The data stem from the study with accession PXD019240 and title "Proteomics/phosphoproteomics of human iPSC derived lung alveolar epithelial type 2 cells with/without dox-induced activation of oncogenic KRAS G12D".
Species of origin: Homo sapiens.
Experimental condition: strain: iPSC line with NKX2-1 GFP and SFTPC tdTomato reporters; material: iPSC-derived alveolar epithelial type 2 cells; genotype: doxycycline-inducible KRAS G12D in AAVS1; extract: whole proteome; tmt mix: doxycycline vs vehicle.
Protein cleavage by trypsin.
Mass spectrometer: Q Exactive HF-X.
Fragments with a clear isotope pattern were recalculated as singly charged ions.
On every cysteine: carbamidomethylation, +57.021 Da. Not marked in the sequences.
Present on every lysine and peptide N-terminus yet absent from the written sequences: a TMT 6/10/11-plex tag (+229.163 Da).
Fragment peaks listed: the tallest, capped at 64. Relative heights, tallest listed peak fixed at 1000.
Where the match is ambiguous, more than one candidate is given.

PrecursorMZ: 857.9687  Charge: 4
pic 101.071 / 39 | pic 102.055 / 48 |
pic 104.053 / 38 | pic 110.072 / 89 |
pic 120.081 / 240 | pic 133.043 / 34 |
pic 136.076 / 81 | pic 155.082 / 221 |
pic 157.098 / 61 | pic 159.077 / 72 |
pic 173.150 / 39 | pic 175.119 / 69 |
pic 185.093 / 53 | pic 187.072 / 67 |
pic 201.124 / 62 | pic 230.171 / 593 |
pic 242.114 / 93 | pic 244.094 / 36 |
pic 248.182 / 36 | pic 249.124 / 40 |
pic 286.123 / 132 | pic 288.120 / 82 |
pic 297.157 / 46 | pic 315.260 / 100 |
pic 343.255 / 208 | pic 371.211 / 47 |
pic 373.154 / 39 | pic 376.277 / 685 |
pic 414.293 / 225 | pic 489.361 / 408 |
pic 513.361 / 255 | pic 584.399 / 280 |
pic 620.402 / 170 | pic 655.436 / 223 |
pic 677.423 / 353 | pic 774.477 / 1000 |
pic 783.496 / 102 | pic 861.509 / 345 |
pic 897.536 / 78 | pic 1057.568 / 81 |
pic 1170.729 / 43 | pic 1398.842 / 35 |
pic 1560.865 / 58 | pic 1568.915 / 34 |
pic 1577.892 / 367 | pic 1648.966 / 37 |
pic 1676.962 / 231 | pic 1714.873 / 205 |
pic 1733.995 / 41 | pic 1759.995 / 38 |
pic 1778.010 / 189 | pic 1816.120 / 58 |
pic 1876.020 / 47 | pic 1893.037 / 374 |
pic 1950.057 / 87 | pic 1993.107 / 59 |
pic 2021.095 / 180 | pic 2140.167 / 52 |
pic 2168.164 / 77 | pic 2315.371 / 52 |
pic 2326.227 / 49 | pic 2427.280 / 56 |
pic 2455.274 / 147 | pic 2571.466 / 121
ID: IAVAAQNCYKVTN(+0.98)GAFTGEISPGMIK
Confidence: probable
Modified residues: deamidation on N13 | Calculated monoisotopic mass: 3427.8452 Da | Error: +0.1 ppm | Cleavages seen: 23 of 25 | Protein: Triosephosphate isomerase (TPI1, P60174) | Order not shown by the fragments: Y9-K10, T17-G18
Marked peaks:
- 376.277: y1
- 489.361: y2
- 620.402: y3
- 677.423: y4
- 774.477: y5
- 861.509: y6
- 343.255: b1
- 414.293: b2
- 513.361: b3
- 584.399: b4
- 655.436: b5
- 783.496: b6
- 897.536: b7
- 1057.568: b8
- 1577.892: b10
- 1676.962: b11
- 1778.010: b12
- 1893.037: b13
- 1950.057: b14
- 2021.095: b15
- 2168.164: b16
- 2326.227: b18
- 2455.274: b19
- 1560.865: b10-NH3
- 1759.995: b12-H2O
- 1876.020: b13-NH3
- 315.260: a1
- 1648.966: a11
- 1993.107: a15
- 2140.167: a16
- 2427.280: a19
- 155.082: PG internal
- 157.098: SP-CO internal
- 159.077: TG internal
- 185.093: SP internal
- 187.072: GE internal
- 201.124: VT internal
- 242.114: SPG internal
- 244.094: N(+0.98)GA internal
- 249.124: FT internal
- 286.123: PGM internal
- 288.120: TGE internal
- 373.154: SPGM internal
- 101.071: imm Q
- 102.055: imm E
- 104.053: imm M
- 120.081: imm F
- 133.043: imm C(cam)
- 136.076: imm Y
- 230.171: intact tag